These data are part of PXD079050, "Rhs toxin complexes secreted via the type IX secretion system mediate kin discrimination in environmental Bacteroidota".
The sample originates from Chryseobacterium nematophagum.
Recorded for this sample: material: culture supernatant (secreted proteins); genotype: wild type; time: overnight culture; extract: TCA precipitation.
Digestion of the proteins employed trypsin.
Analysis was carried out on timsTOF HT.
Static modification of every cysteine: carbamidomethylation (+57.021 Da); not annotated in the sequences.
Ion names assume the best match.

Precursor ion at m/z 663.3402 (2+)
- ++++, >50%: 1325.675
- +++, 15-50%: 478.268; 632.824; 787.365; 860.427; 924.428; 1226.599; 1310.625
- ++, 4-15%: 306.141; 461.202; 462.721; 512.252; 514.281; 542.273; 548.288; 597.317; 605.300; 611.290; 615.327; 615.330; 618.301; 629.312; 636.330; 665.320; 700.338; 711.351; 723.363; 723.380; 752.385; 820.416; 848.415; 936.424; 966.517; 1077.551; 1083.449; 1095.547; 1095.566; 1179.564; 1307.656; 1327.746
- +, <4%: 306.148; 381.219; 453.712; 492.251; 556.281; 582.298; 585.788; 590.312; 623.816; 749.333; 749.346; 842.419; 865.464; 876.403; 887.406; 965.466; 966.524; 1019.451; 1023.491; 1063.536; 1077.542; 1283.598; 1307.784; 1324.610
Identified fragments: 381.219 is y3+; 461.202 is b4+; 478.268 is y4+; 548.288 is y9++; 556.281 is b5-H2O+; 597.317 is y5-H2O+; 605.300 is y10-NH3++; 615.327 is y5+; 711.351 is b6+; 752.385 is y6+; 820.416 is a7+; 848.415 is b7+; 865.464 is y7+; 966.517 is y8+; 1077.551 is y9-H2O+; 1095.566 is y9+; 1179.564 is b10+; 1226.599 is y10+; 1325.675 is p+
Ranked matches:
1. VMETIHHPFSK (99%)
Formula: C60H92N16O16S | Theoretical neutral mass: 1324.6598 Da | Precursor mass error: +4.6 ppm | Explained intensity: 47% | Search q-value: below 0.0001 | From protein: T9SS C-terminal target domain-containing protein (D1632_07300, A0A3M7LBS7) | Residues: 475-485 | Precursor neutral mass: 1324.666 Da